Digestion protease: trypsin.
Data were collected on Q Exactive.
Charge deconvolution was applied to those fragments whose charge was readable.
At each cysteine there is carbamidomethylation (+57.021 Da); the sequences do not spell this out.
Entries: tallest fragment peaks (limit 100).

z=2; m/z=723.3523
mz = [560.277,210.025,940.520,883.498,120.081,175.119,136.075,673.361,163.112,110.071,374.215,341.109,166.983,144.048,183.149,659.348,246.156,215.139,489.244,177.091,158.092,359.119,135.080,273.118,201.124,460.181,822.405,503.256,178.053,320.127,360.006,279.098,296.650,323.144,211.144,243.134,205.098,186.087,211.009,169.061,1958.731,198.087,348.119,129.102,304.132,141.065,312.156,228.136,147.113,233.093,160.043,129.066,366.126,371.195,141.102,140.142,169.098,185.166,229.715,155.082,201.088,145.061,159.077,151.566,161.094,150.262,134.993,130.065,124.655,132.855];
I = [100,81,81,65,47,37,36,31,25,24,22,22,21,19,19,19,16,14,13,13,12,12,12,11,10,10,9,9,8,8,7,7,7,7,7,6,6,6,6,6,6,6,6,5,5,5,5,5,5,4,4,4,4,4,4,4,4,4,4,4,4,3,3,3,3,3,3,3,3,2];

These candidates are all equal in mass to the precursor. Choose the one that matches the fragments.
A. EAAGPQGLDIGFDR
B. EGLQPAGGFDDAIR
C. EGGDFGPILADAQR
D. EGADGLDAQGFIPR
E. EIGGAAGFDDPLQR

Option C: EGGDFGPILADAQR. b and y ions with a match: 2 for A, 1 for B, 8 for C, 1 for D and 2 for E.

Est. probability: 99%
What each peak is:
560.277  y5
940.520  y9
883.498  y8
120.081  imm F
175.119  y1
673.361  y6
374.215  y3
341.109  b4-H2O
183.149  internal PI-CO
489.244  y4
158.092  y1-NH3
359.119  b4
211.144  internal PI
205.098  internal FG
169.061  b2-H2O
371.195  internal LADA
155.082  internal GP
159.077  a2